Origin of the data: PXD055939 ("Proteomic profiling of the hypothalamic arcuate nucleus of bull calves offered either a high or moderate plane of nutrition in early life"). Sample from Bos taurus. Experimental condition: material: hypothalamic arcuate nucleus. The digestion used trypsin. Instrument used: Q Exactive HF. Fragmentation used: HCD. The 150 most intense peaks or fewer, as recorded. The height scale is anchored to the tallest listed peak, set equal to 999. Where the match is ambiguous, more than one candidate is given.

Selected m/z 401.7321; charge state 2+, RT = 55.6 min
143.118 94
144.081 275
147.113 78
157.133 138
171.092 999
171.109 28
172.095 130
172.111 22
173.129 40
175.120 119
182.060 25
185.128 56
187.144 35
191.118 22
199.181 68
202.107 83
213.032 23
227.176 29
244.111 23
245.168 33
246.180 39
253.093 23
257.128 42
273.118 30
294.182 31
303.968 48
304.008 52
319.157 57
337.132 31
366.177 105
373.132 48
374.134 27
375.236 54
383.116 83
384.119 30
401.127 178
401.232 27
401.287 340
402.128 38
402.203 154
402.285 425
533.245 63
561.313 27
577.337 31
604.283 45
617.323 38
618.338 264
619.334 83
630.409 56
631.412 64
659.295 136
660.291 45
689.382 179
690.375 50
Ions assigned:
157.133: a2
175.120: y1
185.128: b2
375.236: y3
561.313: y4
618.338: y5
689.382: y6
Peptide candidates: {"LAGWLSR": 0.98}
Monoisotopic mass: 801.4497 Da | Bonds covered: 5 of 6 | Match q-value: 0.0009 | From protein: Calcitonin receptor-stimulating peptide 1 (CRSP1, Q75V95) | Protein positions: 91-97 | Protein's organism: Bos taurus | Measured neutral mass: 801.450 Da | Residues whose order the peaks leave open: L5-S6